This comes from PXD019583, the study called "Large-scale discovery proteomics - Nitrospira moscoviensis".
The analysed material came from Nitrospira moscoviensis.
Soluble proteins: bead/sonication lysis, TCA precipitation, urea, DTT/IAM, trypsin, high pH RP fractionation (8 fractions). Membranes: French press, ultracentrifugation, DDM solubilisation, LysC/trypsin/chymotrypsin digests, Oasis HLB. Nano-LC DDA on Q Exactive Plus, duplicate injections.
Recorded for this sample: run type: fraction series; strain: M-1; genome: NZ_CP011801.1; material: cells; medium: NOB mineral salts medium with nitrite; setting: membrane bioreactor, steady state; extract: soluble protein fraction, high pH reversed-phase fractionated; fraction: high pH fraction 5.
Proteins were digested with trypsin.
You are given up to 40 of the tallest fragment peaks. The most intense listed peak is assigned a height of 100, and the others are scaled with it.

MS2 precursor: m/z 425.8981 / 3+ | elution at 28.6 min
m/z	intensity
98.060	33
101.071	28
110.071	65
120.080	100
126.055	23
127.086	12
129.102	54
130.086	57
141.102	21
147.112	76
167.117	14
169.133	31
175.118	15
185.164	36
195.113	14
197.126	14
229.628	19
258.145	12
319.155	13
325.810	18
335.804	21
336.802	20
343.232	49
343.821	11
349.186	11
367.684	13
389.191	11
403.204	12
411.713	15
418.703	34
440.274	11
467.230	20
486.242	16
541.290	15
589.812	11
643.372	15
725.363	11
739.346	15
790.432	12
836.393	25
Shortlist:
1. PPPGHFTAQPVK 0.99
Modified residues: none | Precursor error: -3.7 ppm | Matched intensity: 64% | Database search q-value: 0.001 | Protein match: Sulfurtransferase (NITMOv2_3597, A0A0K2GGM9) | Protein positions: 134-145 | Termini: one end was not made by the enzyme | Stretches of unproven order: P3-G4, P10-V11
Fragment assignments:
98.060	33	?
101.071	28	immonium Q
110.071	65	immonium H
120.080	100	immonium F
126.055	23	?
127.086	12	?
129.102	54	y1-H2O
130.086	57	y1-NH3
141.102	21	?
147.112	76	y1
167.117	14	a2
169.133	31	PV-CO internal
175.118	15	?
185.164	36	?
195.113	14	b2
197.126	14	PV internal
229.628	19	?
258.145	12	?
319.155	13	?
325.810	18	?
335.804	21	?
336.802	20	?
343.232	49	y3
343.821	11	?
349.186	11	b4
367.684	13	b7++
389.191	11	PPGH internal
403.204	12	b8++
411.713	15	?
418.703	34	?
440.274	11	?
467.230	20	b9++
486.242	16	b5
541.290	15	y10++
589.812	11	y11++
643.372	15	y6
725.363	11	?
739.346	15	?
790.432	12	y7
836.393	25	?